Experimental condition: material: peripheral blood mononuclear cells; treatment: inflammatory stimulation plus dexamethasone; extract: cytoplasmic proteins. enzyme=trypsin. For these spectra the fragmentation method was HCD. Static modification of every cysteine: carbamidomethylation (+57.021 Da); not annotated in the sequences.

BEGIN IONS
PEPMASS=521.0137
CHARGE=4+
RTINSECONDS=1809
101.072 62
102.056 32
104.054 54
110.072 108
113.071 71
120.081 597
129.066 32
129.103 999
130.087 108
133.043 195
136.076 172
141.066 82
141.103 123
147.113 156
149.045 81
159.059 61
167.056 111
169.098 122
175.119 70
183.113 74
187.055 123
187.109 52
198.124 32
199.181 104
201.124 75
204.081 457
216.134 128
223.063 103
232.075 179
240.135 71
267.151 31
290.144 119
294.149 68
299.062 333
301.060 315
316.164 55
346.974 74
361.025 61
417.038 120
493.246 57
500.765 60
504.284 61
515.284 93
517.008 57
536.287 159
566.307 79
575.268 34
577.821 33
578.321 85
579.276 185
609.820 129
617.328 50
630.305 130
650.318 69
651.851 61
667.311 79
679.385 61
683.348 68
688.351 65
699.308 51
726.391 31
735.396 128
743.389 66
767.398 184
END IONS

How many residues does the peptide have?
Number of residues: 18.

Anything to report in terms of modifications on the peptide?
Yes, this peptide has oxidation on M17.

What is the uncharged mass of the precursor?
(m/z − 1.00728) × 4 = 2080.026 Da.

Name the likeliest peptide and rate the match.
CATSKPAFFAEKLHQAM(ox)K (prob. 99%)

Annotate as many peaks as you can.
147.113 -> y1; 294.149 -> y2; 493.246 -> y4; 630.305 -> y5; 743.389 -> y6; 500.765 -> y8^2+; 536.287 -> y9^2+; 609.820 -> y10^2+; 683.348 -> y11^2+; 767.398 -> y13^2+; 617.328 -> y16^3+; 232.075 -> b2; 129.103 -> y1-H2O; 130.087 -> y1-NH3; 566.307 -> y5-CH4SO; 504.284 -> y9-CH4SO^2+; 577.821 -> y10-CH4SO^2+; 735.396 -> y13-CH4SO^2+; 133.043 -> a1; 204.081 -> a2; 316.164 -> int. PAF; 101.072 -> imm(Q); 102.056 -> imm(E); 104.054 -> imm(M); 110.072 -> imm(H); 120.081 -> imm(F)

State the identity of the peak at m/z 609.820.
For m/z 609.820, the assignment is y10^2+: the last 10 residues (FAEKLHQAMK), charge 2+.

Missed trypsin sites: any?
No cut occurred after K12, so the count is 1.

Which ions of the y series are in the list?
y1, y2, y4, y5, y6, y8, y9, y10, y11, y13 and y16.